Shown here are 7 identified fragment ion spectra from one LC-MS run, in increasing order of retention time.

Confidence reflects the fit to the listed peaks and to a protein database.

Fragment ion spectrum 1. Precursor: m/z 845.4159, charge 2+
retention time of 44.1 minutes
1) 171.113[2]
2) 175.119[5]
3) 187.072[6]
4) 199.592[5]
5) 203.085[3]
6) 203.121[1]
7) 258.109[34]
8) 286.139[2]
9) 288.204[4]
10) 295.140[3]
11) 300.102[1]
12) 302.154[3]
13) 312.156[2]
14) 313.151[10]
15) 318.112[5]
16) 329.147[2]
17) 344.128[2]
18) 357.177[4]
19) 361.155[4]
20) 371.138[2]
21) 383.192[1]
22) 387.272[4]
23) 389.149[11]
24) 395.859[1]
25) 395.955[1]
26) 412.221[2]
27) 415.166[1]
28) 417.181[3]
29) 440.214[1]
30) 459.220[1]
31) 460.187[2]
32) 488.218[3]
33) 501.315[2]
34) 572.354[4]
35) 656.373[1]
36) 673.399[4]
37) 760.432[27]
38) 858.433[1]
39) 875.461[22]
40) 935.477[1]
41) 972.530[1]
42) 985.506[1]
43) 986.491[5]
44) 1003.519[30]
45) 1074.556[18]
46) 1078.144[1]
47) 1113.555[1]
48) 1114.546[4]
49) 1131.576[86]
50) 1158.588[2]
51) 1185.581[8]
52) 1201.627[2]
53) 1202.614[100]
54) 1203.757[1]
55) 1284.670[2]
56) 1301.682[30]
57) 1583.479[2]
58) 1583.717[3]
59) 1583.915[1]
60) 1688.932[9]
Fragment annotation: {"175.119": "y1", "288.204": "y2", "387.272": "y3", "501.315": "y4", "572.354": "y5", "673.399": "y6", "760.432": "y7", "875.461": "y8", "1003.519": "y9", "1074.556": "y10", "1131.576": "y11", "1202.614": "y12", "1301.682": "y13", "187.072": "b2", "258.109": "b3", "389.149": "b4", "488.218": "b5", "656.373": "y6-NH3", "858.433": "y8-NH3", "985.506": "y9-H2O", "986.491": "y9-NH3", "1114.546": "y11-NH3", "1185.581": "y12-NH3", "371.138": "b4-H2O", "361.155": "a4", "171.113": "VA internal", "203.085": "AM internal", "302.154": "AMV internal", "318.112": "DAM internal", "417.181": "DAMV internal"}
Candidate: ADAMVAGAQN[+0.9840]STANVLR
Posterior probability: 99%

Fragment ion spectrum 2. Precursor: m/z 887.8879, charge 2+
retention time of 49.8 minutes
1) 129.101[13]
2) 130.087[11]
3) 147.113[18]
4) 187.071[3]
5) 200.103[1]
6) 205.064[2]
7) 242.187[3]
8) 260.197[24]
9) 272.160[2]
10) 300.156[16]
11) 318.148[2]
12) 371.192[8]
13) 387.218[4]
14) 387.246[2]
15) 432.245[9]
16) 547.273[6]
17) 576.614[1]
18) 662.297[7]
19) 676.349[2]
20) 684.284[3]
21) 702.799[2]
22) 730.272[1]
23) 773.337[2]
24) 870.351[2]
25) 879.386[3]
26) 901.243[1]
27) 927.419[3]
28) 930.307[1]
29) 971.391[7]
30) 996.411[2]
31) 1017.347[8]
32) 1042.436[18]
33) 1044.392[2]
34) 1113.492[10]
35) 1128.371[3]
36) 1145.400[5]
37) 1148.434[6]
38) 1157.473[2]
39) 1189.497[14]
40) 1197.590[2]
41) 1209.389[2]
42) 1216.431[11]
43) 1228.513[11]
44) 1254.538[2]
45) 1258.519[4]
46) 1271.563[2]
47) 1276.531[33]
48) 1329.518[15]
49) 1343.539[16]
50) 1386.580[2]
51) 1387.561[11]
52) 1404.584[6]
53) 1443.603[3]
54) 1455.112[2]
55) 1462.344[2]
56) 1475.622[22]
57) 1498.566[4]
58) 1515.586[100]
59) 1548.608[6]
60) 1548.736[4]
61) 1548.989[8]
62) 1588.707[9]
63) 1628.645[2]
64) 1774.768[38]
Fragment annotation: {"147.113": "y1", "260.197": "y2", "432.245": "y4", "547.273": "y5", "662.297": "y6", "870.351": "y8", "971.391": "y9", "1042.436": "y10", "1189.497": "y11", "1276.531": "y12", "1404.584": "y13", "702.799": "y13++", "1475.622": "y14", "1588.707": "y15", "187.071": "b2", "300.156": "b3", "371.192": "b4", "1113.492": "b11", "1228.513": "b12", "1343.539": "b13", "1515.586": "b15", "129.101": "y1-H2O", "130.087": "y1-NH3", "242.187": "y2-H2O", "1258.519": "y12-H2O", "1386.580": "y13-H2O", "1387.561": "y13-NH3", "1498.566": "b15-NH3", "272.160": "a3", "879.386": "prec-NH3++", "1774.768": "prec", "200.103": "AQ internal"}
Candidate: ADIAQSFATADDDGDIK plus a sodium ion in place of a proton (+21.982 Da), site not determined
Posterior probability: 90%

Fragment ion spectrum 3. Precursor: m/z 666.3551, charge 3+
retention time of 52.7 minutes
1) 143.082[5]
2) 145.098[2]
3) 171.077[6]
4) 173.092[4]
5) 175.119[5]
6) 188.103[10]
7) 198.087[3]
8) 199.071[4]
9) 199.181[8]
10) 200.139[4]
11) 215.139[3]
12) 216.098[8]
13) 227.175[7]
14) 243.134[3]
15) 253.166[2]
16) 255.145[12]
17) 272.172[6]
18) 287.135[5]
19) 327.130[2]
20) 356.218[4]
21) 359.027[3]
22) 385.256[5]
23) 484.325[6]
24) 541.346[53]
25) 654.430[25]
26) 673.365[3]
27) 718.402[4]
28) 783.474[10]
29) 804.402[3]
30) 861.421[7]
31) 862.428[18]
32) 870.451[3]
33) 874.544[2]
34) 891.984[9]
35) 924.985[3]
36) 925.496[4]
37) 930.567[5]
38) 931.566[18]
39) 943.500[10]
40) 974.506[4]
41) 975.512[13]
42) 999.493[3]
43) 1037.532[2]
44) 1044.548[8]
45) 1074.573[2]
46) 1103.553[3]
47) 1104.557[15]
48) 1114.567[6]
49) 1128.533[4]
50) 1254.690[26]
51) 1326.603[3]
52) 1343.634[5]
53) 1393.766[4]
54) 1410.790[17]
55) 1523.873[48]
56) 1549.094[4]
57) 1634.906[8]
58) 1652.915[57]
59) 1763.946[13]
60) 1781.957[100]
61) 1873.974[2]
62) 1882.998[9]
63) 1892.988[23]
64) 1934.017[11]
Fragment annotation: {"175.119": "y1", "272.172": "y2", "385.256": "y3", "484.325": "y4", "541.346": "y5", "654.430": "y6", "783.474": "y7", "943.500": "y8", "1044.548": "y9", "1254.690": "y11", "1410.790": "y12", "1523.873": "y13", "1652.915": "y14", "1781.957": "y15", "1882.998": "y16", "216.098": "b2", "1343.634": "b11", "255.145": "y2-NH3", "925.496": "y8-H2O", "1393.766": "y12-NH3", "1634.906": "y14-H2O", "1763.946": "y15-H2O", "198.087": "b2-H2O", "199.071": "b2-NH3", "327.130": "b3-H2O", "1037.532": "b9-NH3", "1326.603": "b11-NH3", "188.103": "a2", "215.139": "IT internal", "243.134": "EI internal"}
Candidate: NTEEIRPITC[+57.0215]EIGVLPR
Posterior probability: 99%

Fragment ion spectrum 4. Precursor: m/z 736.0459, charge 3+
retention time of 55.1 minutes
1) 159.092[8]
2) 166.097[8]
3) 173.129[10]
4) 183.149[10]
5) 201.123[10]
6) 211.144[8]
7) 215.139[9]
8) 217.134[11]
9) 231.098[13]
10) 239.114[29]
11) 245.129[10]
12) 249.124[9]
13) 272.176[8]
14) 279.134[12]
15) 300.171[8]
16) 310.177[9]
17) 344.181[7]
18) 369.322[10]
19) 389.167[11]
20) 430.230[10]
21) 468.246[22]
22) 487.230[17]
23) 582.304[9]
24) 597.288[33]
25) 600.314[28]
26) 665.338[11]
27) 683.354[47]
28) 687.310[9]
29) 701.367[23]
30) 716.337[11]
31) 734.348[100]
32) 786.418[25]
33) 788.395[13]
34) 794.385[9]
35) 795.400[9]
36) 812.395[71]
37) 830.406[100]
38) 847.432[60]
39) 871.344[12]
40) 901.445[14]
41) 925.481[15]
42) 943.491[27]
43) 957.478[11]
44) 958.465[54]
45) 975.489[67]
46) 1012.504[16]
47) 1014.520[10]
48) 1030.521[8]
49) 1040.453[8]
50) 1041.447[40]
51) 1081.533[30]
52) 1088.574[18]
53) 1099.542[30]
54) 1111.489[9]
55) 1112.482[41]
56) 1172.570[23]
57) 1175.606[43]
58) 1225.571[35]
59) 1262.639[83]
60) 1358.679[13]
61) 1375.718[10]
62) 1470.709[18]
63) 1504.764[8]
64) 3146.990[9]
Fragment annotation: {"310.177": "y2", "468.246": "y4", "597.288": "y5", "734.348": "y6", "847.432": "y7", "975.489": "y8", "1088.574": "y9", "1175.606": "y10", "1262.639": "y11", "1375.718": "y12", "1504.764": "y13", "239.114": "b2", "487.230": "b4", "600.314": "b5", "701.367": "b6", "830.406": "b7", "943.491": "b8", "1030.521": "b9", "716.337": "y6-H2O", "957.478": "y8-H2O", "958.465": "y8-NH3", "582.304": "b5-H2O", "683.354": "b6-H2O", "812.395": "b7-H2O", "925.481": "b8-H2O", "1012.504": "b9-H2O", "1099.542": "b10-H2O", "173.129": "LS-CO internal", "201.123": "LS internal", "215.139": "LT internal", "231.098": "TE internal", "249.124": "TF internal", "344.181": "LTE internal"}
Candidate: HTTFLTELSSIQIHEGTYK via the M+1 peak
Posterior probability: 99%

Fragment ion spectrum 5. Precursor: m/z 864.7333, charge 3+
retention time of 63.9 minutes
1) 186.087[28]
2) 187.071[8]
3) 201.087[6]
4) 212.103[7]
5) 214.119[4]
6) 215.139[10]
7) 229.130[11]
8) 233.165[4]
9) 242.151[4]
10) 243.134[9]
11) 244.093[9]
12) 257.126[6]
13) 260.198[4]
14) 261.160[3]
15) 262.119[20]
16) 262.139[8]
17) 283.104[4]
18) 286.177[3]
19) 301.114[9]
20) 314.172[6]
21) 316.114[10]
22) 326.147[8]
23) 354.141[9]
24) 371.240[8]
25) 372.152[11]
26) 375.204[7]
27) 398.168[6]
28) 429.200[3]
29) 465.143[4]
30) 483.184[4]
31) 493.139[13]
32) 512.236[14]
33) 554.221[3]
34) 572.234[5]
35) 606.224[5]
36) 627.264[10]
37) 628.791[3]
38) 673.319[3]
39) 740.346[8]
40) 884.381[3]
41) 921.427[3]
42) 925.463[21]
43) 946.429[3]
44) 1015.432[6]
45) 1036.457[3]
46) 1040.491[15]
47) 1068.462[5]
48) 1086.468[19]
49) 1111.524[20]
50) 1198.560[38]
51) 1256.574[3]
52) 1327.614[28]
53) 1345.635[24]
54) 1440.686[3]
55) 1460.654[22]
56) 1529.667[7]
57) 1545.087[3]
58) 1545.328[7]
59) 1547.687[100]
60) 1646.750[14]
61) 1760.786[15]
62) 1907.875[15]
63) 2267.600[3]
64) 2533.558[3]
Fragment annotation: {"262.139": "y2", "512.236": "y4", "627.264": "y5", "740.346": "y6", "925.463": "y7", "1040.491": "y8", "1111.524": "y9", "1198.560": "y10", "1345.635": "y11", "673.319": "y11++", "1460.654": "y12", "1547.687": "y13", "1646.750": "y14", "1760.786": "y15", "1907.875": "y16", "186.087": "b3", "257.126": "b4", "372.152": "b5", "572.234": "b7", "946.429": "b10", "1327.614": "y11-H2O", "1529.667": "y13-H2O", "354.141": "b5-H2O", "554.221": "b7-H2O", "229.130": "a4", "187.071": "AD internal", "201.087": "AE internal", "214.119": "NV internal", "215.139": "EL-CO internal", "233.165": "LF-CO internal", "243.134": "EL internal", "244.093": "GAD internal", "261.160": "LF internal", "262.119": "FN internal", "301.114": "GGAD internal", "314.172": "AEL internal", "316.114": "DAE internal", "375.204": "LFN internal", "429.200": "DAEL internal"}
Candidate: AGGADAELFNVSDFSADK[+57.0215]LDSYDK
Posterior probability: 90%

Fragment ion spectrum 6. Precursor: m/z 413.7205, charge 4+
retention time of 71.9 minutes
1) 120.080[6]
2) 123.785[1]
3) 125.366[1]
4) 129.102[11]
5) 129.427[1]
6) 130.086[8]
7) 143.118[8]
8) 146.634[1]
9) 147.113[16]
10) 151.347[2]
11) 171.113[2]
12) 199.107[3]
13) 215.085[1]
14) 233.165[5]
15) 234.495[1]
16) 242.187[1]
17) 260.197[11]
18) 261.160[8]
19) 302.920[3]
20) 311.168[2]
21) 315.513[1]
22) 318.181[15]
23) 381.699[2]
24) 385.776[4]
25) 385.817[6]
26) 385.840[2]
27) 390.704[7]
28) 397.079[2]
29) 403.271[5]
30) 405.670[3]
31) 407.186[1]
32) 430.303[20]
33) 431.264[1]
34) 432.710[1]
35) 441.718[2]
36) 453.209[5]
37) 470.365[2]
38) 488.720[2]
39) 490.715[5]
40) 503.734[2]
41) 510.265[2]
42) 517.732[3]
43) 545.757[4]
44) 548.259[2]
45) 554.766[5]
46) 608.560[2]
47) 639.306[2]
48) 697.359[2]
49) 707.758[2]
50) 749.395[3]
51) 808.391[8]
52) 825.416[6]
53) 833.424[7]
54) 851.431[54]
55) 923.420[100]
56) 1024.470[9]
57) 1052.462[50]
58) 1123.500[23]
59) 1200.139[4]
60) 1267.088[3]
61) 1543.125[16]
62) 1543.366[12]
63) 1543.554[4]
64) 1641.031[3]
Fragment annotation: {"147.113": "y1", "260.197": "y2", "430.303": "y4", "554.766": "y10++", "261.160": "b2", "318.181": "b3", "431.264": "b4", "808.391": "b7", "923.420": "b8", "1052.462": "b9", "1123.500": "b10", "129.102": "y1-H2O", "130.086": "y1-NH3", "242.187": "y2-H2O", "545.757": "y10-H2O++", "233.165": "a2", "403.271": "a4", "1024.470": "a9", "143.118": "GI-CO internal", "171.113": "GI internal", "120.080": "imm. F"}
Candidate: IFGILPEDEAVGLIK and a calcium ion in place of two protons (+37.947 Da), position not fixed by the fragments
Posterior probability: 90%

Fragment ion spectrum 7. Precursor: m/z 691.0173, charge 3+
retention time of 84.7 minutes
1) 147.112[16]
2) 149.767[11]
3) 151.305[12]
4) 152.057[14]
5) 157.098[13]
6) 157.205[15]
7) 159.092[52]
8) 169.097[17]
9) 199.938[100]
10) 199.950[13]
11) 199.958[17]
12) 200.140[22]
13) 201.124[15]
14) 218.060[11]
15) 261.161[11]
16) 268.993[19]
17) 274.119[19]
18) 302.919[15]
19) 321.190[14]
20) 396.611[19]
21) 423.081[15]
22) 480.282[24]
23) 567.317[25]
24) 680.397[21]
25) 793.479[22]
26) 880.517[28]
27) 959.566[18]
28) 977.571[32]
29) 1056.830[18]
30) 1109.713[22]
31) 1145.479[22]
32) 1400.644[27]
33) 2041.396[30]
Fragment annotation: {"147.112": "y1", "480.282": "y4", "567.317": "y5", "680.397": "y6", "793.479": "y7", "880.517": "y8", "977.571": "y9", "218.060": "b2", "959.566": "y9-H2O", "159.092": "imm. W"}
Candidate: GC[+57.0215]FLEASAWAPSLISSFVK via the M+1 peak
Posterior probability: 90%

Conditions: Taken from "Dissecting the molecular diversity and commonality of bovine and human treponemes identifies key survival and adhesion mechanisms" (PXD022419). Comparative genomics of bovine digital dermatitis treponemes, human treponemes and a bovine gastrointestinal treponeme, supported by shotgun proteomics of the sequenced strains grown in routine culture. Proteomes were used to confirm expression of genes unique to bovine strains, such as the phosphate utilisation cluster and the mannuronic acid sugar pathway. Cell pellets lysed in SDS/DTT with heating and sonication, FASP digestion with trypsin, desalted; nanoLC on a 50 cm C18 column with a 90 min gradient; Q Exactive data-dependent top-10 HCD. The sample: organism: Treponema phagedenis; material: cell pellet. Digestion enzyme: trypsin. The peptides were measured on Q Exactive.